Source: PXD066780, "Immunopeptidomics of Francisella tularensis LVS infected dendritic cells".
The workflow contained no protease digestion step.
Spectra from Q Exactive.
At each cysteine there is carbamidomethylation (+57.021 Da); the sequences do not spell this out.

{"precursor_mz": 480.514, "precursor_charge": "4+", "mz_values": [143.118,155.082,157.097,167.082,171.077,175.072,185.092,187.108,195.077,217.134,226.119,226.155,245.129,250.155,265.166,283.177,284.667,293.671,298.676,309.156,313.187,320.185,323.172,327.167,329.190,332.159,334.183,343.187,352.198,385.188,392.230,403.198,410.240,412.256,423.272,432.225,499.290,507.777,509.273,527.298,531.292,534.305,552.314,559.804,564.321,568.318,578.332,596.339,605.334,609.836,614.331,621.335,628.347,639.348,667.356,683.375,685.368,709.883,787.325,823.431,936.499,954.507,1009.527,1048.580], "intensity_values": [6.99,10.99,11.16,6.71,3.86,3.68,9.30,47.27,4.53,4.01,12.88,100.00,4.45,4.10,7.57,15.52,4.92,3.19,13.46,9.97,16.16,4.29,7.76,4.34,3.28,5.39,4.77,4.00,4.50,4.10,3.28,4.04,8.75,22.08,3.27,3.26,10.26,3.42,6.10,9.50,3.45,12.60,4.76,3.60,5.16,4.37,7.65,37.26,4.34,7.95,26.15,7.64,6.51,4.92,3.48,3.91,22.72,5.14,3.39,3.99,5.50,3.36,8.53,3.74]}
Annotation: 187.108 y2+ +PA, 412.256 y4+ +PK, 499.290 y5+ +S, 596.339 y6+ +P, 298.676 y6++, 683.375 y7+ +S, 1009.527 y10+ +PQT, 155.082 b2+ +GP, 283.177 b3+ +K, 527.298 b5+ +PF, 614.331 b6+ +S, 685.368 b7+ +A, 343.187 b7++, 568.318 b11++, 578.332 y6-H2O+, 265.166 b3-H2O+, 667.356 b7-H2O+, 334.183 b7-H2O++, 559.804 b11-NH3++, 609.836 b12-H2O++, 157.097 int(SP-CO), 167.082 int(SP-H2O), 185.092 int(SP), 217.134 int(PF-CO), 226.119 int(PQ), 226.155 int(PK), 245.129 int(PF), 309.156 int(PQT-H2O), 313.187 int(SPK), 327.167 int(PQT), 332.159 int(PFS), 403.198 int(PFSA), 410.240 int(PSPK), 552.314 int(PKPQT), 628.347 int(PKPFSA), 639.348 int(PKPQTS)
Potential peptides:
- GPKPFSAPKPQTSPSPKPA | very high
Monoisotopic mass: 1918.0312 Da | Explained intensity: 78% | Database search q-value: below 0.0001 | Protein: Adenylyl cyclase-associated protein 1 (Cap1, P40124) | Position in protein: 295-313 | Species: Mus musculus